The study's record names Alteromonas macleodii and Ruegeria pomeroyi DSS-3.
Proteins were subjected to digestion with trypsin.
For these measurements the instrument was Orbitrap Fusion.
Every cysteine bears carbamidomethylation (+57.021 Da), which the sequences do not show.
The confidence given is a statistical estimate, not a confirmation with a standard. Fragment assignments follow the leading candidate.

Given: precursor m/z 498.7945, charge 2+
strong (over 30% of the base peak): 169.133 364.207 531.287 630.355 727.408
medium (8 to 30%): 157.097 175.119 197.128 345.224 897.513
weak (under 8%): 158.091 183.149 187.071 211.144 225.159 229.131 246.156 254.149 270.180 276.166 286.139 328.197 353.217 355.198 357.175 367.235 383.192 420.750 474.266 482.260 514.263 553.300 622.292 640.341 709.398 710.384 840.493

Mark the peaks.
y1 = 175.119, y2 = 246.156, y3 = 345.224, y4 = 474.266, y5 = 531.287, y6 = 630.355, y7 = 727.408, y7^2 = 364.207, y8 = 840.493, y8^2 = 420.750, y9 = 897.513, b2 = 157.097, b3 = 270.180, b4 = 367.235, y1-NH3 = 158.091, y2-NH3 = 229.131, y3-NH3 = 328.197, y5-NH3 = 514.263, y7-H2O = 709.398, y7-NH3 = 710.384, int. PV-CO = 169.133, int. LP-CO = 183.149, int. GE = 187.071, int. PV = 197.128, int. LP = 211.144, int. PVG = 254.149, int. VGE = 286.139, int. GEVA = 357.175, int. PVGE = 383.192, int. PVGEV = 482.260, int. PVGEVA = 553.300

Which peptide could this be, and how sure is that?
VGLPVGEVAR, probability 0.99

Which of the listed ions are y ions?
y1, y2, y3, y4, y5, y6, y7, y8 and y9.

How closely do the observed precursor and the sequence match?
The calculated value is m/z 498.7955, and the resulting error is -1.9 ppm.

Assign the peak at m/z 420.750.
The identity of the m/z 420.750 peak is y8^2: the last 8 residues (LPVGEVAR), charge 2+.